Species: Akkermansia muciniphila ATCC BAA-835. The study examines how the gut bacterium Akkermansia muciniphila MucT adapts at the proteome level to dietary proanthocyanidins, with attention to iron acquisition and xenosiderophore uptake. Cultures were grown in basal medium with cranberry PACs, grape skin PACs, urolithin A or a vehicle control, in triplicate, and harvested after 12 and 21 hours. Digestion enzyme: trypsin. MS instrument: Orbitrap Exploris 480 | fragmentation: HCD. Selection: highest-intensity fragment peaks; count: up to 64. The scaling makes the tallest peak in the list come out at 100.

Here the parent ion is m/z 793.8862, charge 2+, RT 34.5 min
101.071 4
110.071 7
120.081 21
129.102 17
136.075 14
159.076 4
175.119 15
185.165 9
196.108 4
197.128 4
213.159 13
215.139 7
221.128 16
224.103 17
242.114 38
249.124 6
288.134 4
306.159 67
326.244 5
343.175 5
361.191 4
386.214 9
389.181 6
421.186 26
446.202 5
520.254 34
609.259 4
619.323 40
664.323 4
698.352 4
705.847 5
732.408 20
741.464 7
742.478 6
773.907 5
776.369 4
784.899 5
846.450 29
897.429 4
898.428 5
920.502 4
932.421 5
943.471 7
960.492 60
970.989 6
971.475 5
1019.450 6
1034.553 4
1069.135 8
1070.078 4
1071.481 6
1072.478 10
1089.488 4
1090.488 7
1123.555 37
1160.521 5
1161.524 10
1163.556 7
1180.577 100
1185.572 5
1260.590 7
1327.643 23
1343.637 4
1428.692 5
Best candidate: GTTFGYNNLVVDMR - confident
Theoretical neutral mass: 1585.7559 Da
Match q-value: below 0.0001
Species: Akkermansia muciniphila
Stretches of unproven order: G1-T2
Matched peaks:
Imm-F 120.081
Imm-Y 136.075
b(2)+ 159.076
y(1)+ 175.119
internal-LV-CO 185.165
internal-LV 213.159
internal-TF-CO 221.128
b(3)-H2O+ 242.114
internal-TF 249.124
y(2)+ 306.159
b(4)-H2O+ 389.181
y(3)+ 421.186
b(5)-H2O+ 446.202
y(4)+ 520.254
y(5)+ 619.323
y(11)++ 664.323
y(12)-H2O++ 705.847
y(6)+ 732.408
y(7)+ 846.450
y(8)-NH3+ 943.471
y(8)+ 960.492
y(9)+ 1123.555
y(10)-NH3+ 1163.556
y(10)+ 1180.577
y(11)+ 1327.643
y(12)+ 1428.692